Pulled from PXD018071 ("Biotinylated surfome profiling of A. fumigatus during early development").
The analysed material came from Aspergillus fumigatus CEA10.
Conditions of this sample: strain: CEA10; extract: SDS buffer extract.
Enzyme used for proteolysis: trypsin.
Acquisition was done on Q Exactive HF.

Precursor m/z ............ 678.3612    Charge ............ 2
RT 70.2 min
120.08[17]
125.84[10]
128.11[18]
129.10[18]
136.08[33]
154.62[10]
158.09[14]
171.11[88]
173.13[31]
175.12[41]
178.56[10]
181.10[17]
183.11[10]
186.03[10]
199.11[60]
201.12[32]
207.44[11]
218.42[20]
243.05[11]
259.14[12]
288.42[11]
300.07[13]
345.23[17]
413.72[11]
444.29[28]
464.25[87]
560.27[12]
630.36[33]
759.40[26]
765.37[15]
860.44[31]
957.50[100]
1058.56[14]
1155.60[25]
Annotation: 957.50: y9, 171.11: int. IG, 199.11: int. TP, 175.12: y1, 630.36: y6, 201.12: b2, 860.44: y8, 173.13: a2, 444.29: y4, 759.40: y7, 1155.60: y11, 345.23: y3, 181.10: int. TP-H2O, 158.09: y1-NH3, 1058.56: y10, 183.11: b2-H2O
Possible identities:
1. VTPTPTEADVIGR - 99%
Calculated monoisotopic mass: 1354.7092 Da | Mass error: -1.0 ppm | Share of listed intensity explained: 63% | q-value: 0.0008 | Taxon: Aspergillus fumigatus